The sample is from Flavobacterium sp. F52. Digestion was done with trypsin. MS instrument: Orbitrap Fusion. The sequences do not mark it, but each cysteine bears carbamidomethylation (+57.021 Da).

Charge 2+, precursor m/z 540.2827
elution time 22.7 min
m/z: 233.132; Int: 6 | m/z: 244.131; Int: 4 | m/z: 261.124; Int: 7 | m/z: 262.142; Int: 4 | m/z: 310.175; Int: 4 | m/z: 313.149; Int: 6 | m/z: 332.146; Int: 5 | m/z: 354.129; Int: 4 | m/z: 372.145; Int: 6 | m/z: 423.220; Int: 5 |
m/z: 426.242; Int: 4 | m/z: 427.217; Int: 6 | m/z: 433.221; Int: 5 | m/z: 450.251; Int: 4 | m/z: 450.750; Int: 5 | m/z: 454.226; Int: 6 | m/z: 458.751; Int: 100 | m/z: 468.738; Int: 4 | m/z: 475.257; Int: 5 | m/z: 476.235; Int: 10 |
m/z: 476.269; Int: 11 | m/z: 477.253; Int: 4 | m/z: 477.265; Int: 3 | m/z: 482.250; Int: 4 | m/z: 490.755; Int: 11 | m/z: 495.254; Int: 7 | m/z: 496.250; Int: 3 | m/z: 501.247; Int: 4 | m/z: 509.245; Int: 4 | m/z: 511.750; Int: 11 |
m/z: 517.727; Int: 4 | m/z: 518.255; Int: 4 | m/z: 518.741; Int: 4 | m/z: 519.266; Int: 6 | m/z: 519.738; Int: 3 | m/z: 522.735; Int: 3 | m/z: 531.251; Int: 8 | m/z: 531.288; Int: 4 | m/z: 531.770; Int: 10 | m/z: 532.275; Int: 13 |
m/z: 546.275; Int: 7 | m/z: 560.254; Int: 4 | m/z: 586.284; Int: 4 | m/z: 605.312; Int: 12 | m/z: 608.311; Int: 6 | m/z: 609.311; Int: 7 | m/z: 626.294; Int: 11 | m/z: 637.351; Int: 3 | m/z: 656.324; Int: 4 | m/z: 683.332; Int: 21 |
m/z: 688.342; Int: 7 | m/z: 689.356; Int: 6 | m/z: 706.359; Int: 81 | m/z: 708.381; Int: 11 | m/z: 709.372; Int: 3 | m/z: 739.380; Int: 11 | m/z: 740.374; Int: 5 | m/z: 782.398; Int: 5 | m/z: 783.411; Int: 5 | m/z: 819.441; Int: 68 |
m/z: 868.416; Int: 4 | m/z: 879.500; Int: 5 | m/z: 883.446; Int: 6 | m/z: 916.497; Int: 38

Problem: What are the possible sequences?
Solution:
1) YPITETIDK (prob. 0.99)

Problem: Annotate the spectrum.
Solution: 458.751 -> y8(2+), 706.359 -> y6, 819.441 -> y7, 916.497 -> y8, 532.275 -> p-NH3(2+)+i, 605.312 -> y5, 476.269 -> y4, 531.770 -> p-NH3(2+), 688.342 -> y6-H2O, 261.124 -> b2, 332.146 -> int. TET, 475.257 -> b4, 244.131 -> y2-H2O, 586.284 -> b5-H2O, 262.142 -> y2

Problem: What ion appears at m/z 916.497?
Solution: The identity of the m/z 916.497 peak is y8: the last 8 residues (PITETIDK), charge 1+.